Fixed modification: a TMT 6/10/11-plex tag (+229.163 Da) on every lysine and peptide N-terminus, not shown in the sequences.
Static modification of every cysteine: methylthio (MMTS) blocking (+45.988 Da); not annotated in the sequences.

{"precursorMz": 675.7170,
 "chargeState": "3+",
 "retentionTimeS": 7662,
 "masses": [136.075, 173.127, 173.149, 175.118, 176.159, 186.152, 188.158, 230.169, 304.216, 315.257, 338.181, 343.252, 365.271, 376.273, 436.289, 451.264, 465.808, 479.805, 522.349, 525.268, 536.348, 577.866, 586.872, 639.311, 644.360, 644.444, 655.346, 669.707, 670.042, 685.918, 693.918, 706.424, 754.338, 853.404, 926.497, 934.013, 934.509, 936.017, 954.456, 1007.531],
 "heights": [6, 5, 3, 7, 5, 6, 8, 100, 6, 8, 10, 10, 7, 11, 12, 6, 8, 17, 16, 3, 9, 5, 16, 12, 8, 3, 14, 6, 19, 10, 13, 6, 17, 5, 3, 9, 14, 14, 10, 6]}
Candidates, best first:
* GKINSITVDNCK | very high
Chemical formula: C78[13C]12H156N19[15N]3O25S2
Theoretical neutral mass: 2024.1367 Da
Share of listed intensity explained: 57%
Bond coverage: 9 of 11
Neutral mass: 2024.129 Da
Identified fragments: {"cleaved tag": 230.17, "y1": 376.27, "b4^2": 436.29, "b5^2": 479.81, "y2": 525.27, "b6^2": 536.35, "b7-H2O^2": 577.87, "b7^2": 586.87, "y3": 639.31, "b2": 644.44, "parent-H2O^3": 669.71, "parent-NH3^3": 670.04, "b9^2": 693.92, "y4": 754.34, "y5": 853.40, "y6": 954.46}

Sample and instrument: The study covers Mus musculus and Rattus norvegicus. The protein sample was treated with trypsin for digestion. The instrument used was Q Exactive HF.